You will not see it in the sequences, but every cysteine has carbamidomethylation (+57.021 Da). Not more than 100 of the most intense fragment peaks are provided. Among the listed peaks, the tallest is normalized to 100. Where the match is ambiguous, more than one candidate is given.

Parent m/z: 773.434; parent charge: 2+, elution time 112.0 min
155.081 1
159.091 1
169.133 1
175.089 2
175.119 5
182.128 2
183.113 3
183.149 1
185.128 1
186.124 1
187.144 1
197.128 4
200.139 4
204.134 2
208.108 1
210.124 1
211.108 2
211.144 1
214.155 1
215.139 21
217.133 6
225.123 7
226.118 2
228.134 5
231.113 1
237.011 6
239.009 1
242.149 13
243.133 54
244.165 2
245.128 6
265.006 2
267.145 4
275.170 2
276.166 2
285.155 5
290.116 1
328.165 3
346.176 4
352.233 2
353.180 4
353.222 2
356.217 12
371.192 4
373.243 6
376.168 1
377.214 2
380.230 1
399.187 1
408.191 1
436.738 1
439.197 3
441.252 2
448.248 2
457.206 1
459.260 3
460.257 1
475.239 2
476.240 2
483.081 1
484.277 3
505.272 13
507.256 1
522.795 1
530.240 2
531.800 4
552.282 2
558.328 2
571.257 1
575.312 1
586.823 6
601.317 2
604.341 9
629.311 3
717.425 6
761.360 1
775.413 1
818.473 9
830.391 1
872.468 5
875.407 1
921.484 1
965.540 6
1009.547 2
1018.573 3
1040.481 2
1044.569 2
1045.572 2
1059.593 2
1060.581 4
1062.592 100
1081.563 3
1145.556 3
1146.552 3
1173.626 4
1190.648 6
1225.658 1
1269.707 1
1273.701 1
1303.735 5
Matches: {"IELQPFTLVGATTR": 0.99}
PTMs: none; Cleavages seen: 12 of 13; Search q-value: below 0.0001; Protein's organism: Ruegeria pomeroyi
Fragment ions: 175.12 -> y1, 214.16 -> LQ-CO internal, 215.14 -> a2, 217.13 -> PF-CO internal, 225.12 -> b2-H2O, 226.12 -> QP internal, 228.13 -> VGA internal, 242.15 -> LQ internal, 243.13 -> b2, 245.13 -> PF internal, 276.17 -> y2, 328.17 -> PFT-H2O internal, 346.18 -> PFT internal, 353.18 -> ELQ-H2O internal, 356.22 -> b3, 371.19 -> ELQ internal, 377.21 -> y3, 448.25 -> y4, 459.26 -> PFTL internal, 484.28 -> b4, 505.27 -> y5, 522.80 -> y10-H2O^2, 531.80 -> y10^2, 558.33 -> PFTLV internal, 586.82 -> y11-H2O^2, 604.34 -> y6, 717.43 -> y7, 818.47 -> y8, 965.54 -> y9, 1045.57 -> y10-NH3, 1062.59 -> y10, 1173.63 -> y11-NH3, 1190.65 -> y11, 1303.74 -> y12

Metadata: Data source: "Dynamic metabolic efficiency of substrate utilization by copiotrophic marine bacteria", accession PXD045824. The study's record names Alteromonas macleodii and Ruegeria pomeroyi DSS-3. Recorded for this sample: strain: DSS-3; material: cells; medium: acetate. Digestion enzyme: trypsin. Spectra were acquired on Orbitrap Fusion.